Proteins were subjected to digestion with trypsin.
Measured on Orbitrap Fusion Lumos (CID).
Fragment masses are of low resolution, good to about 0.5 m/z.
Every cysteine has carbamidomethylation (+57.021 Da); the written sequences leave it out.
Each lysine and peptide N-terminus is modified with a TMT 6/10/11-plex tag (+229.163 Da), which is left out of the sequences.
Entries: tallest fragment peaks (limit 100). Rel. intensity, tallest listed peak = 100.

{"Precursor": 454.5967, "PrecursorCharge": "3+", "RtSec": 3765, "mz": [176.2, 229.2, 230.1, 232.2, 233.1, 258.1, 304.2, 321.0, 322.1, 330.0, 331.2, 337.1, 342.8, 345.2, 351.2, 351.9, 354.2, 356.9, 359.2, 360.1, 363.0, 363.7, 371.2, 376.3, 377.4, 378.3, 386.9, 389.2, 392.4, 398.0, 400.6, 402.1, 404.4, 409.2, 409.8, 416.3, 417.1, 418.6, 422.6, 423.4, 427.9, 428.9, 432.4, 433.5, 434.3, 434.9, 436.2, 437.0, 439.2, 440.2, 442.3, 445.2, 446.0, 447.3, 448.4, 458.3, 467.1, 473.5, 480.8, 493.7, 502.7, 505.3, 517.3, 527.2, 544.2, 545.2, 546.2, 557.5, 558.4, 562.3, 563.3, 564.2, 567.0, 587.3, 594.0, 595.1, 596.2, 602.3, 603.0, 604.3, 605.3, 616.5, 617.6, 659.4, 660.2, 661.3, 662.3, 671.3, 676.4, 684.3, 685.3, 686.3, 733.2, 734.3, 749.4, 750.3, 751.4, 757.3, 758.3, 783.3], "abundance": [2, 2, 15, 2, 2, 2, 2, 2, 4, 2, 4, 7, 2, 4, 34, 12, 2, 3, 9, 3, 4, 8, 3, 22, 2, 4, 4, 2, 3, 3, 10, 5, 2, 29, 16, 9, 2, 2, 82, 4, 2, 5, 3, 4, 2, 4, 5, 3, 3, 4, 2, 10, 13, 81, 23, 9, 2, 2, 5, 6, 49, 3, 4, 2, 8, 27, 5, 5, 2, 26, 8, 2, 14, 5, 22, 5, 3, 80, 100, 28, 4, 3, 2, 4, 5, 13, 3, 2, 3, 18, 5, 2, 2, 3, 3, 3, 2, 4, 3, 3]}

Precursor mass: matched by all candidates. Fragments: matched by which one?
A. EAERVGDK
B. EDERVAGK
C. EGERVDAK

Answer: C
Looking at matched b and y ions, we get 7 for A, 7 for B and 15 for C.

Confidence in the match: almost certain, 99%
Ion assignments: 376.3 y1 | 447.3 y2 | 562.3 y3 | 661.3 y4 | 409.2 y5 2+ | 502.7 y7 2+ | 359.2 b1 | 416.3 b2 | 545.2 b3 | 351.2 b4 2+ | 458.3 b6 2+ | 544.2 y3-H2O | 684.3 b4-NH3 | 517.3 a3 | 360.1 b1 M+1 | 377.4 y1 M+1 | 417.1 b2 M+1 | 448.4 y2 M+1 | 546.2 b3 M+1 | 563.3 y3 M+1 | 662.3 y4 M+1 | 685.3 b4-NH3 M+1